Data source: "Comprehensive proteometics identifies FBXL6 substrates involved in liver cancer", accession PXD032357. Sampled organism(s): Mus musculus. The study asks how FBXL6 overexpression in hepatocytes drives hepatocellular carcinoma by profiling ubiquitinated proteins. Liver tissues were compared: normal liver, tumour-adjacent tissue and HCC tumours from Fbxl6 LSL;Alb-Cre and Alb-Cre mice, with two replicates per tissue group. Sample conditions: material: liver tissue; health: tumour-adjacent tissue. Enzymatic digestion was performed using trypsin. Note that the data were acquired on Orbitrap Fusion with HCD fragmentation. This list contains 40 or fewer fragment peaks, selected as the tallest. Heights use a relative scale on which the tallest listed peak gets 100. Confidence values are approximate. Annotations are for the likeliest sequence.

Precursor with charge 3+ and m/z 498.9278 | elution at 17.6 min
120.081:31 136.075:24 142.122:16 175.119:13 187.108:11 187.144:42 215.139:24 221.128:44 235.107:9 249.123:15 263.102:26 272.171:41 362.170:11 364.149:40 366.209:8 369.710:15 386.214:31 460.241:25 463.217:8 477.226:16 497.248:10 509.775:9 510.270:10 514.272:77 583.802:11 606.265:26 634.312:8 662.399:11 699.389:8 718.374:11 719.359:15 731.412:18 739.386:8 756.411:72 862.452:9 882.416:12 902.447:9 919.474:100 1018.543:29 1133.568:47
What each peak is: 120.081 is imm F, 136.075 is imm Y, 175.119 is y1, 187.144 is a2, 215.139 is b2, 221.128 is TF-CO internal, 235.107 is FD-CO internal, 249.123 is TF internal, 263.102 is FD internal, 272.171 is y2, 362.170 is FDV internal, 364.149 is TFD internal, 386.214 is y3, 460.241 is y6^2, 463.217 is TFDV internal, 497.248 is y4-NH3, 509.775 is y7^2, 514.272 is y4, 739.386 is y5-NH3, 756.411 is y5, 902.447 is y6-NH3, 919.474 is y6, 1018.543 is y7, 1133.568 is y8
Possible identities: {"ITFDVYK[GG]QNPR": 0.99}
Calculated monoisotopic mass: 1493.7627 Da
Error: -0.7 ppm
Share of listed intensity explained: 78%
Protein match: Lipid transferase CIDEB (Cideb, O70303)
Position in protein: 133-143
Taxon: Mus musculus